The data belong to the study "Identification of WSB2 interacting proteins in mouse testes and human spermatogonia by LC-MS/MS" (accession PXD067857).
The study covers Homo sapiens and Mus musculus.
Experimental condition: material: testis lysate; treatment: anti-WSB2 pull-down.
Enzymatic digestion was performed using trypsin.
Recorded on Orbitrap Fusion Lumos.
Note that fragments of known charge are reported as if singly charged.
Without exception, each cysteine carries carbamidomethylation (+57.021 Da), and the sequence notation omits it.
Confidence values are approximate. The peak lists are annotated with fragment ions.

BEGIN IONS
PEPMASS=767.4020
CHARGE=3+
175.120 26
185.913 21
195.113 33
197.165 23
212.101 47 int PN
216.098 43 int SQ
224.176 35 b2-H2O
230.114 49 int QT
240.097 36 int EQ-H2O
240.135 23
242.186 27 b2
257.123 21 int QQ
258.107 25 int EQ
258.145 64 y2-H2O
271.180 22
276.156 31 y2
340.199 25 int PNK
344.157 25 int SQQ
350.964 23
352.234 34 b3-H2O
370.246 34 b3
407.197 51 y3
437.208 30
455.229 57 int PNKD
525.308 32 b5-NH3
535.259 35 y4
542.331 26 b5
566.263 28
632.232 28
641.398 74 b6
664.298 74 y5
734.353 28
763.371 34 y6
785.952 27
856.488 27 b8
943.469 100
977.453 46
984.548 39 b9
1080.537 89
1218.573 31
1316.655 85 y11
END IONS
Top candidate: KLQTAVSQQPNKDVVEQMEK
Estimated confidence: 0.99
Molecular formula: C97H166N28O34S
Calculated mass: 2299.1842 Da
Explained intensity: 64%
Cleavages seen: 11 of 19
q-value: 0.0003
From protein: Kinectin (Ktn1, Q61595)
Position in protein: 719-738
Protein's organism: Mus musculus
Order not fixed by the main ion series: K1-L2, T4-A5, S7-Q8, P10-V14, E19-K20